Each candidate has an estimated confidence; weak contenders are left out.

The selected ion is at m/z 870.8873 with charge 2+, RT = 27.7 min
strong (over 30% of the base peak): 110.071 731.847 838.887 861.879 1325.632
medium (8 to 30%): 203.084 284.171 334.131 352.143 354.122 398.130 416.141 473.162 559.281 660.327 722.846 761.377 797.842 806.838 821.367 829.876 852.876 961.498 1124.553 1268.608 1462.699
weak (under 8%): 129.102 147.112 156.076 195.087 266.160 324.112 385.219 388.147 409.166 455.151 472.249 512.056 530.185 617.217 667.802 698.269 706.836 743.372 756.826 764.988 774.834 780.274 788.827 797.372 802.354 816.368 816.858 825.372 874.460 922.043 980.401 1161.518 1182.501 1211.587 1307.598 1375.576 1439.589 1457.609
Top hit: M[Oxidation]MHGGSYSLTTSSTHK - 80%; MM[Oxidation]HGGSYSLTTSSTHK - 20%
These differ only in where the modification sits.
Protein: Ras-related protein Rab-40B (RAB40B, Q12829)
Residues: 235-250
Fragment matches, taking the likeliest candidate: y14++ at 731.847, parent-CH4SO++ at 838.887, y13 at 1325.632, parent-H2O++ at 861.879, Imm-H at 110.071, b3 at 416.141, y12 at 1268.608, y9 at 961.498, y14-H2O++ at 722.846, y2 at 284.171, b3-CH4SO at 352.143, y7 at 761.377, y10 at 1124.553, y6 at 660.327, y14 at 1462.699, y5 at 559.281, b15++ at 797.842, b3-H2O at 398.130, b4 at 473.162, y2-H2O at 266.160, y15++ at 797.372, b7 at 780.274, b14 at 1457.609, y11 at 1211.587, HG internal at 195.087, y3 at 385.219, y4 at 472.249, b9 at 980.401, b15-H2O++ at 788.827, b5 at 530.185, y8 at 874.460, b6 at 617.217, b14-H2O at 1439.589, b11 at 1182.501, y7-H2O at 743.372, y1-H2O at 129.102, b4-H2O at 455.151, b4-CH4SO at 409.166, y1 at 147.112, a3 at 388.147

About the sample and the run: The sample comes from Homo sapiens. The protein sample was treated with trypsin for digestion. Ions fragmented via HCD.